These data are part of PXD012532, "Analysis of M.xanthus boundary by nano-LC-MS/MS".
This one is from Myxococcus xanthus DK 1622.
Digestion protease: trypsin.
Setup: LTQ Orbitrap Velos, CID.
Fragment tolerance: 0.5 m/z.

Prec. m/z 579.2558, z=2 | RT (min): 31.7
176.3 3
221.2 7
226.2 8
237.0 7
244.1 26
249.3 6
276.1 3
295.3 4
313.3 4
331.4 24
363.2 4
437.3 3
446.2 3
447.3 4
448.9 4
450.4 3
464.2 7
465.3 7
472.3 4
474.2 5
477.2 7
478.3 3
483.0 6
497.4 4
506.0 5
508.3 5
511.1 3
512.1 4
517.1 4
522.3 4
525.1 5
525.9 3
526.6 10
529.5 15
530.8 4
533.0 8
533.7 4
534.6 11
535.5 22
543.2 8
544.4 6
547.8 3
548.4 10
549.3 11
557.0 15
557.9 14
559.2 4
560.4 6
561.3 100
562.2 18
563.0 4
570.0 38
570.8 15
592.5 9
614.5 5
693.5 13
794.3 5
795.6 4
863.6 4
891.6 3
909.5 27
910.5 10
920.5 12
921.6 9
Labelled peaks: y5 = 592.5, y6 = 693.5, y8 = 909.5, b2 = 249.3, b4 = 465.3, b7 = 795.6, y8-H2O = 891.6, b4-H2O = 447.3, b5-H2O = 548.4, a2 = 221.2, a4 = 437.3, prec-H2O^2 = 570.0, y8+i = 910.5
Proposed peptide: FTDTTDNSTR, 99%
PTMs: none; Formula: C46H72N14O21; Calculated mass: 1156.4996 Da; Error: -2.2 ppm; Matched intensity: 23%; Protein's organism: Myxococcus xanthus; Peptide ends: one end was not made by the enzyme; Residues the ladder does not order: F1-T2, D3-T4, D6-N7, S8-R10